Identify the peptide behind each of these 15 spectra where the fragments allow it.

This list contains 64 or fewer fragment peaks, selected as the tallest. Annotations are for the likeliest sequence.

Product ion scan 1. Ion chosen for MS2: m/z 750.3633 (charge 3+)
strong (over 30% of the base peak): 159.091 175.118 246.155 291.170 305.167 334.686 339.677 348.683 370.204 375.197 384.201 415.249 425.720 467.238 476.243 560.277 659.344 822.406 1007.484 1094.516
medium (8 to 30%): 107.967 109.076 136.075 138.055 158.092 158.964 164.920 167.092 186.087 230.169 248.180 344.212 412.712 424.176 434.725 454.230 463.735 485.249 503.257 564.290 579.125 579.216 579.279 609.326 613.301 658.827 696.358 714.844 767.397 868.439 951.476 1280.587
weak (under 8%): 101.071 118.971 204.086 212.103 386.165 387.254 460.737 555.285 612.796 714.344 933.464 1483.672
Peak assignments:
175.118,y1
246.155,y2
375.197,y3
503.257,y5
560.277,y6
659.344,y7
822.406,y8
1007.484,y10
1094.516,y11
1280.587,y12
344.212,b1
415.249,b2
609.326,b3
305.167,b3++
696.358,b4
348.683,b4++
767.397,b5
384.201,b5++
868.439,b6
434.725,b6++
485.249,b7++
714.344,b11++
158.092,y1-NH3
339.677,b4-H2O++
425.720,b6-H2O++
951.476,b7-H2O
476.243,b7-H2O++
612.796,b9-H2O++
387.254,a2
186.087,GQ internal
101.071,Imm-Q
136.075,Imm-Y
159.091,Imm-W
230.169,cleaved tag
Best candidate: (tmt)-NAH(cam)SATTWSGQYVGGAEAR
Assignment confidence: 90%
Elemental formula: C93[13C]4H146N29[15N]O32; Monoisotopic mass: 2248.0824 Da; Mass error: -6.4 ppm; Bonds covered: 16 of 18; Measured neutral mass: 2248.068 Da

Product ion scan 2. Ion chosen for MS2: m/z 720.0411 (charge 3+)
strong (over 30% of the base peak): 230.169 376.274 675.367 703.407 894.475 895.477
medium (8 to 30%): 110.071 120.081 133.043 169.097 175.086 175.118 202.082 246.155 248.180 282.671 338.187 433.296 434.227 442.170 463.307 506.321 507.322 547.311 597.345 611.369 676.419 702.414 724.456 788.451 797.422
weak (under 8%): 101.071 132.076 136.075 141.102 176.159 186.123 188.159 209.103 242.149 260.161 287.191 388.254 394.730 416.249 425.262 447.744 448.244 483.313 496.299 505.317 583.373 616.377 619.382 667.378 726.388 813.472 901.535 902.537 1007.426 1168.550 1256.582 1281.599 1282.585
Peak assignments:
175.118,y1
425.262,y3
496.299,y4
597.345,y5
726.388,y6
797.422,y7
894.475,y8
447.744,y8++
1168.550,y10
287.191,b1
434.227,b2
547.311,b3
675.367,b4
788.451,b5
901.535,b6
483.313,b3-CH4SO
611.369,b4-CH4SO
724.456,b5-CH4SO
101.071,Imm-Q
110.071,Imm-H
133.043,Imm-C(cam)
230.169,cleaved tag
448.244,y8++ M+1
895.477,y8 M+1
902.537,b6 M+1
Best candidate: (tmt)-GM(ox)LQLLSNC(cam)PAETAHLR at M+2
Assignment confidence: 98%
Elemental formula: C88[13C]4H155N26[15N]O28S2; Monoisotopic mass: 2155.1081 Da; Bonds covered: 14 of 16; Measured neutral mass: 2157.101 Da (M+2 peak)

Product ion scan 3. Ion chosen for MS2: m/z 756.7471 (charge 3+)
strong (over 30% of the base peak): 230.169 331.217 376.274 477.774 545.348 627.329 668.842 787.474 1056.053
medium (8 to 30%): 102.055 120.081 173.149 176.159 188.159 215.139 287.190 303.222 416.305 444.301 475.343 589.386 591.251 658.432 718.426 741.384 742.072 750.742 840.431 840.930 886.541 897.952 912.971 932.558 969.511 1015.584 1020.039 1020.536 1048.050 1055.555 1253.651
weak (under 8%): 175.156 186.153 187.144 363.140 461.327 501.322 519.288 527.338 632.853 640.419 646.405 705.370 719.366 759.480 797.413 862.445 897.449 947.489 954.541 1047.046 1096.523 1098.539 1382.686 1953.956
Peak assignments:
376.274,y1
475.343,y2
589.386,y3
718.426,y4
932.558,y6
1253.651,y9
627.329,y9++
1382.686,y10
741.384,y11++
862.445,y13++
912.971,y14++
969.511,y15++
331.217,b1
444.301,b2
545.348,b3
658.432,b4
787.474,b5
886.541,b6
1015.584,b7
527.338,b3-H2O
640.419,b4-H2O
303.222,a1
416.305,a2
759.480,a5
750.742,prec-H2O+++
187.144,IT-CO internal
215.139,IT internal
102.055,Imm-E
230.169,cleaved tag
Best candidate: (tmt)-TITLEVEPSDTIENVK(tmt), carrying a sodium ion in place of a proton (+21.982 Da) at an undetermined site
Assignment confidence: 90%
Measured neutral mass: 2267.219 Da

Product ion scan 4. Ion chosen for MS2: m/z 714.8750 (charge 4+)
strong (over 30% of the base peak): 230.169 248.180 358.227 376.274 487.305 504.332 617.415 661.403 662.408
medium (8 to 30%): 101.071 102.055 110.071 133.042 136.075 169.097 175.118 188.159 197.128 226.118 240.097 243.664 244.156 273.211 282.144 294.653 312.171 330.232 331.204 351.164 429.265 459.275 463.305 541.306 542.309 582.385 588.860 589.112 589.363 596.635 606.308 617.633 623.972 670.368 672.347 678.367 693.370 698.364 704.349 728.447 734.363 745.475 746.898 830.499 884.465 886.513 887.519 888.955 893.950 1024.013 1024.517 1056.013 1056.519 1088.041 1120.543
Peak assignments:
376.274,y1
504.332,y2
617.415,y3
745.475,y4
358.227,b1
459.275,b2
606.308,b3
734.363,b4
623.972,b14+++
1056.519,b16++
1120.543,b17++
487.305,y2-NH3
244.156,y2-NH3++
728.447,y4-NH3
542.309,b3-CH4SO
670.368,b4-CH4SO
884.465,b6-CH4SO
330.232,a1
101.071,Imm-Q
102.055,Imm-E
110.071,Imm-H
230.169,cleaved tag
Best candidate: (tmt)-QTM(ox)QVDEHARPQ(deam)TTLEQLQK(tmt)
Assignment confidence: 55%
Not ruled out: (tmt)-QTM(ox)QVDEHAR(cit)PQTTLEQLQK(tmt), 10%; (tmt)-QTM(ox)QVDEHARPQTTLEQLQK(tmt) at M+1, 5%
Measured neutral mass: 2855.471 Da

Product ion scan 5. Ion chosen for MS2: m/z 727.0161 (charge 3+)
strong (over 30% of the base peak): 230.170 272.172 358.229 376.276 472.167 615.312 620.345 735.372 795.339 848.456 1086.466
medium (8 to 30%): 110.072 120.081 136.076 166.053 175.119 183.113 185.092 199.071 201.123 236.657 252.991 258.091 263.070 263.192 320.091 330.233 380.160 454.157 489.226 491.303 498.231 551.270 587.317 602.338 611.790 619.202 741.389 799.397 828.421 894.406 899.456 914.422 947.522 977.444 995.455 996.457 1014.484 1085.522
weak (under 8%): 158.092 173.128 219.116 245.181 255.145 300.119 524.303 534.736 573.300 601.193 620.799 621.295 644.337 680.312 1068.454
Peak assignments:
175.119,y1
272.172,y2
573.300,y5
644.337,y6
741.389,y7
828.421,y8
899.456,y9
1014.484,y10
1085.522,y11
551.270,b3
680.312,b4
795.339,b5
894.406,b6
995.455,b7
158.092,y1-NH3
255.145,y2-NH3
977.444,b7-H2O
230.170,cleaved tag
996.457,b7 M+1
Best candidate: (tmt)-SAM(diox)EDVTVADASPATAEPR
Assignment confidence: 85%
Elemental formula: C86[13C]4H148N23[15N]O36S; Monoisotopic mass: 2178.0313 Da; Mass error: -2.2 ppm; Bonds covered: 14 of 18; Measured neutral mass: 2178.026 Da

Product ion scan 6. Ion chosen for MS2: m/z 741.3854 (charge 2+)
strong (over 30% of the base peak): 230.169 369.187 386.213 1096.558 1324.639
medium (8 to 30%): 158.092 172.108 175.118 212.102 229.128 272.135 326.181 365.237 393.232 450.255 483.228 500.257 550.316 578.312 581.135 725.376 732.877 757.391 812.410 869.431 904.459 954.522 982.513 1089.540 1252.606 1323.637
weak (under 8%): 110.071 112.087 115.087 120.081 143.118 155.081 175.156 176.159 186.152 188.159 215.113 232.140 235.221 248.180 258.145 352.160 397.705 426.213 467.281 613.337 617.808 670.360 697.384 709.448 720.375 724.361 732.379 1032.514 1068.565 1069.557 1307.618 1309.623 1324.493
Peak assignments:
175.118,y1
232.140,y2
386.213,y4
500.257,y5
613.337,y6
670.360,y7
757.391,y8
904.459,y9
1032.514,y10
1089.540,y11
393.232,b1
450.255,b2
578.312,b3
725.376,b4
812.410,b5
869.431,b6
982.513,b7
1096.558,b8
158.092,y1-NH3
215.113,y2-NH3
272.135,y3-NH3
369.187,y4-NH3
483.228,y5-NH3
365.237,a1
550.316,a3
697.384,a4
954.522,a7
1068.565,a8
732.379,prec-H2O++
732.877,prec-NH3++
155.081,PG internal
212.102,NP internal
258.145,SGL internal
112.087,Imm-R-NH3
120.081,Imm-F
230.169,cleaved tag
Best candidate: (tmt)-YGQFSGLNPGGR
Assignment confidence: 99%
Elemental formula: C63[13C]4H101N18[15N]O19; Monoisotopic mass: 1480.7626 Da; Mass error: -4.3 ppm; Bonds covered: 10 of 11; Measured neutral mass: 1480.756 Da

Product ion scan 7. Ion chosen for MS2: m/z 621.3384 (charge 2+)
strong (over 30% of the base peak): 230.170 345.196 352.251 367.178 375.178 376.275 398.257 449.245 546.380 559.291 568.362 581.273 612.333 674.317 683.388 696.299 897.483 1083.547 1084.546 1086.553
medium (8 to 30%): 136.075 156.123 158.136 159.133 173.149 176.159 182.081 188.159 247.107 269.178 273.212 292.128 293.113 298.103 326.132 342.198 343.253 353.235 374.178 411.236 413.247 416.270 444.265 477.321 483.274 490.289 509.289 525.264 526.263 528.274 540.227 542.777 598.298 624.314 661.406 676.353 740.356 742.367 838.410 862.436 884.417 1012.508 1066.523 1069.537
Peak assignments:
376.275,y1
546.380,y3
683.388,y4
342.198,y4++
897.483,y6
449.245,y6++
345.196,b1
444.265,b2
559.291,b3
696.299,b4
416.270,a2
612.333,prec-H2O++
230.170,cleaved tag
Best candidate: (tmt)-DVDDGLK(tmt) with a sodium ion in place of a proton (+21.982 Da); the site is not settled
Assignment confidence: 90%
Measured neutral mass: 1240.662 Da

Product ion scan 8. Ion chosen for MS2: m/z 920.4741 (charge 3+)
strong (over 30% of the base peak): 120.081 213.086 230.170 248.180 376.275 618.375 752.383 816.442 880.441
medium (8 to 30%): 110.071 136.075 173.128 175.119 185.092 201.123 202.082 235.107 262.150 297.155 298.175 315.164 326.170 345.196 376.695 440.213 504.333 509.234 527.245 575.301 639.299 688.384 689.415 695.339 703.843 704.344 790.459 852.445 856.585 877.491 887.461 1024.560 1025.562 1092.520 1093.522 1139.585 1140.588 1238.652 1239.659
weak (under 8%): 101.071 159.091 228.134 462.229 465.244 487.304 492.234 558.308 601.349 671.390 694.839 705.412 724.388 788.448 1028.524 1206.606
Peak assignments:
376.275,y1
504.333,y2
618.375,y3
689.415,y4
790.459,y5
877.491,y6
1024.560,y7
1139.585,y8
1238.652,y9
345.196,b1
492.234,b2
639.299,b3
752.383,b4
880.441,b5
1092.520,b7
487.304,y2-NH3
601.349,y3-NH3
575.301,b3-CH4SO
688.384,b4-CH4SO
816.442,b5-CH4SO
1028.524,b7-CH4SO
724.388,a4
852.445,a5
173.128,SL-CO internal
185.092,PD-CO internal
201.123,SL internal
202.082,NS internal
213.086,PD internal
228.134,LN internal
235.107,FS internal
297.155,LNS-H2O internal
315.164,LNS internal
326.170,PDL internal
440.213,PDLN internal
527.245,PDLNS internal
101.071,Imm-Q
120.081,Imm-F
230.170,cleaved tag
1025.562,y7 M+1
1093.522,b7 M+1
1140.588,y8 M+1
1239.659,y9 M+1
Best candidate: (tmt)-DM(ox)FLQPDLNSLVDFSTANQK(tmt) at M+2
Assignment confidence: 95%
Elemental formula: C116[13C]8H195N27[15N]2O39S; Monoisotopic mass: 2756.4097 Da; Bonds covered: 15 of 19; Measured neutral mass: 2758.400 Da (M+2 peak)

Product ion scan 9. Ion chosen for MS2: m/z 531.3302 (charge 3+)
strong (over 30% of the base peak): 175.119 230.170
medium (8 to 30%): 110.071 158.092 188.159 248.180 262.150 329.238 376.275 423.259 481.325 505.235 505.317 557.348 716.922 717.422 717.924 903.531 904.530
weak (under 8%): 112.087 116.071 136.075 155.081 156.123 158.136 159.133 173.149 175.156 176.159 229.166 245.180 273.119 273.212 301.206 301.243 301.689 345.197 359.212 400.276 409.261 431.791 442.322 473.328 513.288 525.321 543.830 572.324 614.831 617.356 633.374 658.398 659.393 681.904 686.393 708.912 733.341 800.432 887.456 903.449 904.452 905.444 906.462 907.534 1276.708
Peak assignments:
376.275,y1
505.317,y2
633.374,y3
359.212,b1
423.259,b3++
543.830,b5++
525.321,prec-NH3+++
230.170,cleaved tag
Best candidate: (tmt)-EK(tmt)EIQEK(tmt) at M+1
Assignment confidence: 65%
Measured neutral mass: 1590.969 Da (M+1 peak)

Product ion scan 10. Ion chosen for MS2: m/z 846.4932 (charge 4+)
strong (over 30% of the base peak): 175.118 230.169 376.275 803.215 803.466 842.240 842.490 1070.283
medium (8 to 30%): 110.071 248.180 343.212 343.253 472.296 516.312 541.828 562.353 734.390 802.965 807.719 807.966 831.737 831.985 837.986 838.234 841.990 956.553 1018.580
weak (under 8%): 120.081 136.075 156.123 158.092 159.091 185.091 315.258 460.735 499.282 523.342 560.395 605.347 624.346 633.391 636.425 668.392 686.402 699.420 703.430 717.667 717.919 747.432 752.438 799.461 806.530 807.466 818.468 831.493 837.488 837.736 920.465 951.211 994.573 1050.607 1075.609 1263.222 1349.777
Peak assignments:
175.118,y1
516.312,y4
1349.777,y20++
343.253,b1
472.296,b2
343.212,b4++
499.282,b8++
956.553,b20+++
1070.283,b23+++
158.092,y1-NH3
668.392,b4-NH3
315.258,a1
841.990,prec-H2O++++
842.240,prec-NH3++++
230.169,cleaved tag
842.490,prec-NH3++++ M+1
Best candidate: (tmt)-IEGRPGASLPPLNLK(tmt)ELEK(tmt)DLIDR, carrying a sodium ion in place of a proton (+21.982 Da) at an undetermined site
Assignment confidence: 40%
Measured neutral mass: 3381.944 Da

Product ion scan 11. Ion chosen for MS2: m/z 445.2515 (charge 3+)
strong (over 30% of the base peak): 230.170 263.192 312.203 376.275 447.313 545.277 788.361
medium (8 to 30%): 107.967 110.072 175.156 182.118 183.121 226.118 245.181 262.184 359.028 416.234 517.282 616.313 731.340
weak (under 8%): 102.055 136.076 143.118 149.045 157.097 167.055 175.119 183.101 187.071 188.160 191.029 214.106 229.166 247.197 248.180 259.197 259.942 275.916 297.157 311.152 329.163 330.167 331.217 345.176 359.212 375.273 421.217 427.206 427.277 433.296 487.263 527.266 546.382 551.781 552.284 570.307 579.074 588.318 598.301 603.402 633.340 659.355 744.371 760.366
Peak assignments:
376.275,y1
447.313,y2
546.382,y3
603.402,y4
359.212,b1
416.234,b2
545.277,b3
616.313,b4
731.340,b5
788.361,b6
527.266,b3-H2O
598.301,b4-H2O
331.217,a1
517.282,a3
588.318,a4
760.366,a6
157.097,GV internal
187.071,GE internal
102.055,Imm-E
230.170,cleaved tag
Best candidate: (tmt)-EGEAN(deam)GVAK(tmt)
Assignment confidence: 90%
Elemental formula: C51[13C]8H98N12[15N]2O20; Monoisotopic mass: 1332.7291 Da; Mass error: +2.7 ppm; Bonds covered: 8 of 8; Measured neutral mass: 1332.733 Da

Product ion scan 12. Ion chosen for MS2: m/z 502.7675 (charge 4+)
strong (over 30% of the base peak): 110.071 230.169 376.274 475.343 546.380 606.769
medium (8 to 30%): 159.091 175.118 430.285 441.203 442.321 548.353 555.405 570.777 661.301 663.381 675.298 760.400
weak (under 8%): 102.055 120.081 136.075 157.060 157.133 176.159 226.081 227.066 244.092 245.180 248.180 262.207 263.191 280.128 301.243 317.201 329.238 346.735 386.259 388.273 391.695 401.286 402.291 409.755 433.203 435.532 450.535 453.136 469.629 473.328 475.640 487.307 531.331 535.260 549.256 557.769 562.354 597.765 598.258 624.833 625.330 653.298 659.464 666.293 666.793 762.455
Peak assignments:
376.274,y1
475.343,y2
546.380,y3
659.464,y4
624.833,y8++
317.201,b1
430.285,b2
531.331,b3
760.400,b5
675.298,b9++
666.293,b9-H2O++
402.291,a2
453.136,DWE(na) internal
110.071,Imm-H
159.091,Imm-W
230.169,cleaved tag
625.330,y8++ M+1
Best candidate: (tmt)-SLTNDWEDHLAVK(tmt), carrying a sodium ion in place of a proton (+21.982 Da) at an undetermined site
Assignment confidence: 90%
Measured neutral mass: 2007.041 Da

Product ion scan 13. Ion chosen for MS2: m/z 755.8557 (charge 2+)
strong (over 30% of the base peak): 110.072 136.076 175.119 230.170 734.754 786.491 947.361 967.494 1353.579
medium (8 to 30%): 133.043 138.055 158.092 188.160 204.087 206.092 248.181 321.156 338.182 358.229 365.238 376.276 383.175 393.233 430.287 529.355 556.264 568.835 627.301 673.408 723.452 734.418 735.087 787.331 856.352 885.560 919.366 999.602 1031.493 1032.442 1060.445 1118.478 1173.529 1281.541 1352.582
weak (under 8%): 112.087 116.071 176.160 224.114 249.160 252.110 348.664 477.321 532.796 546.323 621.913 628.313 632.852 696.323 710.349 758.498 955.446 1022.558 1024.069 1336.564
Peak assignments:
175.119,y1
338.182,y2
955.446,y7
1118.478,y8
393.233,b1
556.264,b2
627.301,b3
787.331,b4
947.361,b5
1060.445,b6
1173.529,b7
158.092,y1-NH3
321.156,y2-NH3
365.238,a1
919.366,a5
112.087,Imm-R-NH3
133.043,Imm-C(cam)
136.076,Imm-Y
230.170,cleaved tag
Best candidate: (tmt)-YM(diox)AC(cam)C(cam)LLYR
Assignment confidence: 90%
Elemental formula: C62[13C]4H104N15[15N]O18S3; Monoisotopic mass: 1509.6981 Da; Mass error: -0.8 ppm; Bonds covered: 8 of 8; Measured neutral mass: 1509.697 Da

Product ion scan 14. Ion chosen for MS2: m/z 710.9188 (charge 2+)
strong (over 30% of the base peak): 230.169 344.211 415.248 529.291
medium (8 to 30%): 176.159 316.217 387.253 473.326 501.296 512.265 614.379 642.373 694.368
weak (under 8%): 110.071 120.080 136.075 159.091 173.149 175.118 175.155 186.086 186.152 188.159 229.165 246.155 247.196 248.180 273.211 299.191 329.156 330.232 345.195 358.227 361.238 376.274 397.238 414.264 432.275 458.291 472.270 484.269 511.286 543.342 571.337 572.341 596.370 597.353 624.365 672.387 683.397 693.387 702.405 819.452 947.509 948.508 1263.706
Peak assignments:
376.274,y1
473.326,y2
358.227,b1
472.270,b2
571.337,b3
672.387,b4
819.452,b5
947.509,b6
330.232,a1
543.342,a3
120.080,Imm-F
230.169,cleaved tag
572.341,b3 M+1
948.508,b6 M+1
Best candidate: (tmt)-QNVTFQPK(tmt) at M+1
Assignment confidence: 85%
Elemental formula: C59[13C]8H108N14[15N]2O17; Monoisotopic mass: 1418.8287 Da; Bonds covered: 7 of 7; Measured neutral mass: 1419.823 Da (M+1 peak)

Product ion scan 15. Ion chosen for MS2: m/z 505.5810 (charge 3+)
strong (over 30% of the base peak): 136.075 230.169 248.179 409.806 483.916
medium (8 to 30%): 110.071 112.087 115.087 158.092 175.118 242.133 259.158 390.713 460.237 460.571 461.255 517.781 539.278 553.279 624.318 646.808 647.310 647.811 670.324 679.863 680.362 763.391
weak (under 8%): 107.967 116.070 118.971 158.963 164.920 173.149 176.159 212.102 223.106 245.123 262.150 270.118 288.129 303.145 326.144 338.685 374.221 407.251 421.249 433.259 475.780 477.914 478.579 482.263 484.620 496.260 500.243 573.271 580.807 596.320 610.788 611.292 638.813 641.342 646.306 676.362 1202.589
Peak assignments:
175.118,y1
262.150,y2
374.221,b2
461.255,b3
624.318,b4
390.713,b5++
496.260,b7++
553.279,b8++
158.092,y1-NH3
245.123,y2-NH3
573.271,y5-CH4SO
670.324,y6-CH4SO
763.391,b5-NH3
433.259,a3
596.320,a4
483.916,prec-CH4SO+++
326.144,PNN internal
112.087,Imm-R-NH3
136.075,Imm-Y
230.169,cleaved tag
Best candidate: (tmt)-SGSYRPNNM(ox)SR at M+1
Assignment confidence: 99%
Elemental formula: C58[13C]4H101N20[15N]O21S; Monoisotopic mass: 1512.7306 Da; Bonds covered: 8 of 10; Measured neutral mass: 1513.721 Da (M+1 peak)

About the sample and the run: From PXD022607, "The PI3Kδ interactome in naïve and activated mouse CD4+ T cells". Organism: Mus musculus. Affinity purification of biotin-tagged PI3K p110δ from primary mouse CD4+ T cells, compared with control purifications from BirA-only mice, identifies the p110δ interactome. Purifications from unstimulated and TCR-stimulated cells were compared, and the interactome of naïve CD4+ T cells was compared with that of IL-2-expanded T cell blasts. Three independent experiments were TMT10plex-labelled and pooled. Streptavidin pull-down of p110δ-AviTag or control from lysates; in-gel trypsin digestion; TMT10plex labelling; high-pH reversed-phase fractionation; nLC-MS/MS on Q Exactive Plus with HCD. Sample conditions: material: CD4+ T cell blasts; extract: streptavidin affinity purification; mixed: p110δ-AviTag vs control pull-down, unstimulated vs TCR-stimulated. The protease used was trypsin. MS/MS on Q Exactive Plus, fragmentation by HCD.